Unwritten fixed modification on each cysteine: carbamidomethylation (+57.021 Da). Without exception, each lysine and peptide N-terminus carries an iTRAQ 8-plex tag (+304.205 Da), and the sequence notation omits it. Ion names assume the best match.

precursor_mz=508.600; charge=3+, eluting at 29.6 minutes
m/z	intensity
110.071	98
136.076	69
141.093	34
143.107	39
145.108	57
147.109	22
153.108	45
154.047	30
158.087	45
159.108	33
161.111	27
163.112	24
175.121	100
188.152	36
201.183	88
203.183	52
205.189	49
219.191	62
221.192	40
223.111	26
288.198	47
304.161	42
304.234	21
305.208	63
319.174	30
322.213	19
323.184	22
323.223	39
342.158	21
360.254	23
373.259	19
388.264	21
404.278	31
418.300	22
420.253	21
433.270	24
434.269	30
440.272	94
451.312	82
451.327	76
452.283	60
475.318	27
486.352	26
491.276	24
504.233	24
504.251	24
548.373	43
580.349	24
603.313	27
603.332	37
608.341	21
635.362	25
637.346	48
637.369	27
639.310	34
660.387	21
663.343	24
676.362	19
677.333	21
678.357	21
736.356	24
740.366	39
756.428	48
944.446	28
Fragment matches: 175.121 [y1 +R], 304.161 [y2 +E], 504.233 [y4 +AE], 603.313 [y5 +V], 740.366 [y6 +H], 944.446 [y8 +GF], 452.283 [b1 +F], 580.349 [b2 +Q], 637.369 [b3 +G], 110.071 [Imm-H]
Leading candidate: FQGFHVAEER
Est. probability: 99%
Mods: only the fixed ones; Matched intensity: 19%; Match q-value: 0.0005; Protein: 1-phosphatidylinositol 4,5-bisphosphate phosphodiesterase (PLCB4, A0ABI7X625); Location: 617-626; Organism: Felis catus; Precursor neutral mass: 1522.778 Da

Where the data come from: The specimen is from Felis catus. Conditions of this sample: time: 7 days post-infection. Enzymatic digestion was performed using trypsin. MS used: TripleTOF 5600.